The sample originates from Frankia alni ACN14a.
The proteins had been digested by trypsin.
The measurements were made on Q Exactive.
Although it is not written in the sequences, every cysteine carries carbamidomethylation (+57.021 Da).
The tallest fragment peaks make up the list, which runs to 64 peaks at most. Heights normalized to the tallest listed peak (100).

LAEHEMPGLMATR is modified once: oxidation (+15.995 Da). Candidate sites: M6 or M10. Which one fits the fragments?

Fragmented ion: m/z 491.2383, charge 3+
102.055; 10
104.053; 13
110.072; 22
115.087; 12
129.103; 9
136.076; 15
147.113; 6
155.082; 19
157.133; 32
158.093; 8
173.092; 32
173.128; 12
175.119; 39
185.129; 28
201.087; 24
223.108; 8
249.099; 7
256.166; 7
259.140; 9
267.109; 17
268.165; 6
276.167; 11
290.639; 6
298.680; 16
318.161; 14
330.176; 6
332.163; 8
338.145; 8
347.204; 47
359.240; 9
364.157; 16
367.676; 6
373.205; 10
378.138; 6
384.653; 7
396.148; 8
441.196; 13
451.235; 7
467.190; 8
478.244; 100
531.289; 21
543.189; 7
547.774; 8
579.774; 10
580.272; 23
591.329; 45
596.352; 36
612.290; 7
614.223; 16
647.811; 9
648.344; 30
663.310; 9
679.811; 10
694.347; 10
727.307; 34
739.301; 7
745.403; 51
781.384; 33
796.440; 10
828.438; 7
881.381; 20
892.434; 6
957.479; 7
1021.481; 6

Position of the modification: M6. Written out: LAEHEM[+15.9949]PGLMATR. The ion evidence from y4 at 478.244, y5 at 591.329 and y7 at 745.403 matches a modified M6 and not a modification on M10.

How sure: high, 99%
Labelled peaks: y1 +R 175.119 | y2 +T 276.167 | y3 +A 347.204 | y4 +M 478.244 | y5 +L 591.329 | y6 +G 648.344 | y7 +P 745.403 | y7(2+) 373.205 | y8 +M[+15.9949] 892.434 | y9 +E 1021.481 | y10(2+) +H 579.774 | y12(2+) +AE 679.811 | b2 +LA 185.129 | b4 +EH 451.235 | b5 +E 580.272 | b5(2+) 290.639 | b6 +M[+15.9949] 727.307 | b6(2+) 364.157 | b8 +PG 881.381 | b8(2+) 441.196 | y1-NH3 158.093 | y2-NH3 259.140 | y3-NH3 330.176 | y8-CH4SO 828.438 | y9-CH4SO 957.479 | y10-CH4SO(2+) 547.774 | y12-CH4SO(2+) 647.811 | b6-CH4SO 663.310 | a2 157.133 | int(PG) 155.082 | int(AT) 173.092 | int(AE) 201.087 | int(EH-H2O) 249.099 | int(EH) 267.109 | int(PGL) 268.165 | int(AEH) 338.145 | int(AEHE) 467.190 | int(EHEM[+15.9949]) 543.189 | imm(E) 102.055 | imm(M) 104.053 | imm(H) 110.072